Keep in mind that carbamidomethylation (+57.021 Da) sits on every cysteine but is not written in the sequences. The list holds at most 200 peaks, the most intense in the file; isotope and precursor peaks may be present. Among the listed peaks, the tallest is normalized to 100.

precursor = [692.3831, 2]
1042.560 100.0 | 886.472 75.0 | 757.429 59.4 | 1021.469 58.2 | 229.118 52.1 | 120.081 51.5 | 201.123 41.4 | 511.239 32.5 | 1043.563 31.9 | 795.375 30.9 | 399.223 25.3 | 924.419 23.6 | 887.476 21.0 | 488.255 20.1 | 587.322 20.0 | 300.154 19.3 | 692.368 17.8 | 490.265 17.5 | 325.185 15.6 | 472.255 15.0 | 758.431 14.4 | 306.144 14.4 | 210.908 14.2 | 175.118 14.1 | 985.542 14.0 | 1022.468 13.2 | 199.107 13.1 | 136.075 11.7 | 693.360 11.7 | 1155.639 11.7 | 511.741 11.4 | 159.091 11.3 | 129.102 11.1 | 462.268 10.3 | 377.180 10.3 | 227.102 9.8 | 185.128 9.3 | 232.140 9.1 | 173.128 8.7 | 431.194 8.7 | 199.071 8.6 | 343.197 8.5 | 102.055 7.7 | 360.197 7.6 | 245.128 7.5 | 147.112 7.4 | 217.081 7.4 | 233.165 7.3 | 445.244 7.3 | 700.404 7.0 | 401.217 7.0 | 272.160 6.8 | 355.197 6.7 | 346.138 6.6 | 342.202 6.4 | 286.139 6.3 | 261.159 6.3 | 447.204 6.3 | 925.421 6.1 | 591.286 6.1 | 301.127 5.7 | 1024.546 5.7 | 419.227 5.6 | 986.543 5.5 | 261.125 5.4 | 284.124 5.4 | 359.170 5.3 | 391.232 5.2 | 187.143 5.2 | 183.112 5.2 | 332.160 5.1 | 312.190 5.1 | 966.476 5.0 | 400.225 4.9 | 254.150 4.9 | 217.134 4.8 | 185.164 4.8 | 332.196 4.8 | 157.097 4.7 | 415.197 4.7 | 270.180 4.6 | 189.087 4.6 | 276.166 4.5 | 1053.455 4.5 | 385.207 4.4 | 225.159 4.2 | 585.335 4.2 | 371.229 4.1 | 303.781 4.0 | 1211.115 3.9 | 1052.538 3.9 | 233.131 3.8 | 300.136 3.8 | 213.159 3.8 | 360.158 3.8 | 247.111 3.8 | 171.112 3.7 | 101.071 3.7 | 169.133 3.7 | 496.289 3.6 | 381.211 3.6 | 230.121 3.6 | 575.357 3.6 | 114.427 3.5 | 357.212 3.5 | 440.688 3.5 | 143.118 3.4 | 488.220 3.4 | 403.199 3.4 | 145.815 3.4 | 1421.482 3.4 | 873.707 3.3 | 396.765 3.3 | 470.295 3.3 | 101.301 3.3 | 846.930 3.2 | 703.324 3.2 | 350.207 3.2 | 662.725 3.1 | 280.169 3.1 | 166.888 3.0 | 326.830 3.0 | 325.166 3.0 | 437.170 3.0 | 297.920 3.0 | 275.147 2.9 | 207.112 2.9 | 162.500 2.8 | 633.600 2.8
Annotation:
- imm(Q), 101.071
- imm(E), 102.055
- y1, 175.118
- a2, 201.123
- b2, 229.118
- b2 isotope, 230.121
- y2, 232.140
- int. IGV, 270.180
- int. GVE, 286.139
- int. EGL, 300.154
- b3, 342.202
- y3, 360.197
- a4, 371.229
- b4-H2O, 381.211
- b4, 399.223
- b4 isotope, 400.225
- y4, 488.255
- y5, 587.322
- y6, 700.404
- y7, 757.429
- y7 isotope, 758.431
- y8, 886.472
- y8 isotope, 887.476
- y9, 985.542
- y9 isotope, 986.543
- y10-H2O, 1024.546
- y10, 1042.560
- y10 isotope, 1043.563
- y11, 1155.639
Likeliest peptide: DLIGVEGLVQQGR, probability 0.99
Mods: none
Chemical formula: C59H102N18O20
Monoisotopic mass: 1382.7518 Da
Precursor error: -0.1 ppm
Matched intensity: 43%
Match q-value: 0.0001
Source protein: FERM, ARHGEF and pleckstrin domain-containing protein 1-like (LOC116291639, A0A6P8HFU6)
Neutral mass: 1382.752 Da
Order not shown by the fragments: D1-L2

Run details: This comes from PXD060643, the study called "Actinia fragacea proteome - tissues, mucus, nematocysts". This sample is of Actinia fragacea origin. Digestion protease: trypsin. The measurements were made on Q Exactive HF.